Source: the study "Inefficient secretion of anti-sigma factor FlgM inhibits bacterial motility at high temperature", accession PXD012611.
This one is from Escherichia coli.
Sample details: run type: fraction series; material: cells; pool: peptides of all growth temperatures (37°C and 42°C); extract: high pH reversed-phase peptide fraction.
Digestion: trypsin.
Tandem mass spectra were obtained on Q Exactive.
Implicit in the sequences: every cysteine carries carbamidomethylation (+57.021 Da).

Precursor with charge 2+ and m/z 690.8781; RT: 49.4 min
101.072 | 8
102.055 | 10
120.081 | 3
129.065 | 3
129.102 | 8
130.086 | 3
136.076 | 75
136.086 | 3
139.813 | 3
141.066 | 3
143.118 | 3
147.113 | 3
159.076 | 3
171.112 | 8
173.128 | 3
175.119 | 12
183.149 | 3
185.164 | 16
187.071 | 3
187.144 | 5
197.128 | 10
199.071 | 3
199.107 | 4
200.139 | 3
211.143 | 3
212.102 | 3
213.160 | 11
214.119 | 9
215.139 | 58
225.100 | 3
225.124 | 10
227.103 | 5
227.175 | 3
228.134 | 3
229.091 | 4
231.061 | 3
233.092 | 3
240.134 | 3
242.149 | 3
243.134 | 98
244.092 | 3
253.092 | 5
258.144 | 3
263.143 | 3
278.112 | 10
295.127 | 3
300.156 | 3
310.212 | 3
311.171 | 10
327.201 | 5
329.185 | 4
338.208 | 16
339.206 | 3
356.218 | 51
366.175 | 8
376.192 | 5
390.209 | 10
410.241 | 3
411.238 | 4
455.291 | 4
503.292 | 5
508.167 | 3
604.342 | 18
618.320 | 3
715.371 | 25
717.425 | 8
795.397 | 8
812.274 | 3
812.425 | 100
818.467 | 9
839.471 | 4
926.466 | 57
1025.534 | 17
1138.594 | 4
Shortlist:
#1 ELLVNPPLENSR 99%
Modifications: none | Molecular formula: C60H101N17O20 | Precursor mass error: +0.6 ppm | Intensity explained: 64% | Source protein: Flagellar motor switch protein FliM (fliM, P06974) | Species: Escherichia coli
Marked peaks:
812.425: y7
243.134: b2
215.139: a2
926.466: y8
356.218: b3
715.371: y6
1025.534: y9
185.164: int. LV-CO
338.208: b3-H2O
175.119: y1
213.160: int. LV
102.055: a1
225.124: b2-H2O
311.171: int. VNP
214.119: int. VN
795.397: y7-NH3
327.201: int. LVN
376.192: y3
211.143: int. PL
227.175: int. LL
183.149: int. PL-CO
244.092: int. EN
618.320: y5
212.102: int. NP
Probably mixed in: DDYNPETEQYTLTISQR/3 at m/z 691.65, with b2 231.061, y3 390.209, y4 503.292, b4 508.167, y5 604.342, y6 717.425, y7 818.467